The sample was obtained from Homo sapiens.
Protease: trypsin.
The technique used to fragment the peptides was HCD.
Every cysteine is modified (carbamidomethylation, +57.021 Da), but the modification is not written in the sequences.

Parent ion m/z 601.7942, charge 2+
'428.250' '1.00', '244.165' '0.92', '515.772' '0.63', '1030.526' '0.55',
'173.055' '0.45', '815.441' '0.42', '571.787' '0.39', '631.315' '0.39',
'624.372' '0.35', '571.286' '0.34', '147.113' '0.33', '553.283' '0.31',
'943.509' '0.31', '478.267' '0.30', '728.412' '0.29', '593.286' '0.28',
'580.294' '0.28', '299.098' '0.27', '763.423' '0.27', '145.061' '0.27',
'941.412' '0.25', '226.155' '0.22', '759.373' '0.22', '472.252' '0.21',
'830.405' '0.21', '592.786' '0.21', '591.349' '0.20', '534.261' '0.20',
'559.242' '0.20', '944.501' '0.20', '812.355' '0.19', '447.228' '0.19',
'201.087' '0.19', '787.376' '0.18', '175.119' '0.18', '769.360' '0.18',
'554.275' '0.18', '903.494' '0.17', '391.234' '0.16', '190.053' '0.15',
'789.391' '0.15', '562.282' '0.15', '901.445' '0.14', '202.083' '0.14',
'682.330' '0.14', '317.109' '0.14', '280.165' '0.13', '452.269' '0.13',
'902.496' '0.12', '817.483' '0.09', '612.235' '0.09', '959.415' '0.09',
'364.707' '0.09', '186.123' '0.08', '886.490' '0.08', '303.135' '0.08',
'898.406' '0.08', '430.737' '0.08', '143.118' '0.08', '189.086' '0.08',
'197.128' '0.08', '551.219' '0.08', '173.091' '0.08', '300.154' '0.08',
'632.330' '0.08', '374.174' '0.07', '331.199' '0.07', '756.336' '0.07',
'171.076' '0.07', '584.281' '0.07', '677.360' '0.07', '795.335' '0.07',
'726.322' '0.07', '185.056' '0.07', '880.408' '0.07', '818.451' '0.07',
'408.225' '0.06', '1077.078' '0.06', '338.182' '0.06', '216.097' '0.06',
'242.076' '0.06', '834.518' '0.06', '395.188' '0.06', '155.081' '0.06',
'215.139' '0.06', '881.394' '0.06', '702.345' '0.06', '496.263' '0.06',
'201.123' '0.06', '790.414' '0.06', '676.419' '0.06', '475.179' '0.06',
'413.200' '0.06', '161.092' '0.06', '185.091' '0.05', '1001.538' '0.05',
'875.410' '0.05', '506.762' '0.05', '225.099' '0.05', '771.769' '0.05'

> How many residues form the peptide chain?
The peptide has 11 residues.

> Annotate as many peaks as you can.
y1 = 147.113; y2 = 244.165; y3 = 391.234; y4 = 478.267; y5 = 591.349; y6 = 728.412; y6++ = 364.707; y7 = 815.441; y7++ = 408.225; y8 = 886.490; y9 = 943.509; y9++ = 472.252; y10 = 1030.526; y10++ = 515.772; b1 = 173.055; b3 = 317.109; b5 = 475.179; b6 = 612.235; b8 = 812.355; b9 = 959.415; y2-H2O = 226.155; y10-H2O++ = 506.762; b2-H2O = 242.076; b3-H2O = 299.098; b9-H2O = 941.412; a1 = 145.061; p-H2O++ = 592.786; p-NH3++ = 593.286; internal-LS = 201.123; internal-SGA = 216.097; internal-SH = 225.099; internal-SHL = 338.182

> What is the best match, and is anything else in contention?
(carb)-ESGASHLSFPK, very high

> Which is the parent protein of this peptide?
BUD13 homolog (BUD13, Q9BRD0), residues 304 to 314.

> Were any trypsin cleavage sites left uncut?
No site was missed.

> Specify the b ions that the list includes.
b1, b3, b5, b6, b8 and b9.